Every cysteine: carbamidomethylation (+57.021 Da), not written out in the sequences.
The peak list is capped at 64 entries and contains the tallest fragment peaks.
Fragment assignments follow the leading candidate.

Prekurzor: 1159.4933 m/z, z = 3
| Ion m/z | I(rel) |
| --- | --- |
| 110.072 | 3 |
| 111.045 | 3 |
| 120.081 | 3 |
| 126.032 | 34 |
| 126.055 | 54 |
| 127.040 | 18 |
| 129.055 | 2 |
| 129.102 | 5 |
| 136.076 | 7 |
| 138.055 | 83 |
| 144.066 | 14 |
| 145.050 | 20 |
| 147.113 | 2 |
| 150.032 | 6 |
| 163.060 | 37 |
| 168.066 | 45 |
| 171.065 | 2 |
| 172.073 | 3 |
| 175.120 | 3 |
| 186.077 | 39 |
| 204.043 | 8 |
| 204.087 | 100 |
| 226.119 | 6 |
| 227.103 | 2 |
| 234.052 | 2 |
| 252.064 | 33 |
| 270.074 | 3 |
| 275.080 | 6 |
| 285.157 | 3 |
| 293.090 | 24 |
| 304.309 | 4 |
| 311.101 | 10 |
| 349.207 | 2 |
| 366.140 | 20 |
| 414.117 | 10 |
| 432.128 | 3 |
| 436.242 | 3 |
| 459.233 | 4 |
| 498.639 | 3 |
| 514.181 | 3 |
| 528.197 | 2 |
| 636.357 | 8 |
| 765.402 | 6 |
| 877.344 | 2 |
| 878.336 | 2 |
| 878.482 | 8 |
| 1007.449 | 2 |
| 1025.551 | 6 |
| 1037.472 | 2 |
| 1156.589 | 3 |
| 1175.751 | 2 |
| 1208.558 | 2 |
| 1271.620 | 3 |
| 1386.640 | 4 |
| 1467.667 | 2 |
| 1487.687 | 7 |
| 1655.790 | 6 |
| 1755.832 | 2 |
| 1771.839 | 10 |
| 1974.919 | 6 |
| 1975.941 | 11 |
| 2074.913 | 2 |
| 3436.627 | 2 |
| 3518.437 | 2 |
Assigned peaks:
- 147.11: y(1)
- 349.21: y(3)
- 436.24: y(4)
- 636.36: y(6)
- 765.40: y(7)
- 878.48: y(8)
- 1025.55: y(9)
- 1156.59: y(10)
- 1271.62: y(11)
- 1386.64: y(12)
- 1487.69: y(13)
- 172.07: b(2)
- 285.16: b(3)
- 1007.45: b(9)
- 129.10: y(1)-H2O
- 877.34: b(8)-NH3
- 138.06: ox HexNAc fragment
- 144.07: ox HexNAc fragment
- 168.07: ox HexNAc-2H2O
- 186.08: ox HexNAc-H2O
- 204.09: ox HexNAc
- 366.14: ox HexHexNAc
- 528.20: ox Hex2HexNAc
- 1771.84: Y0
- 1974.92: Y1
- 120.08: immonium F
Rank 1: GN[+1704.6347]LTDDMFLESISTTK (confidence 0.90)
Modified residues: an N-glycan of composition HexNAc6Hex3 on N2; Elemental formula: C141H230N24O74S; Monoisotopic mass: 3475.4693 Da; Mass error: -3.2 ppm; Bond coverage: 12 of 15; Neutral mass: 3475.458 Da

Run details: Sample origin: Exaiptasia diaphana. Sample conditions: material: whole anemones; extract: TiO2 phosphopeptide enrichment after high pH fractionation. Enzyme: trypsin. Fragmentation mode: HCD.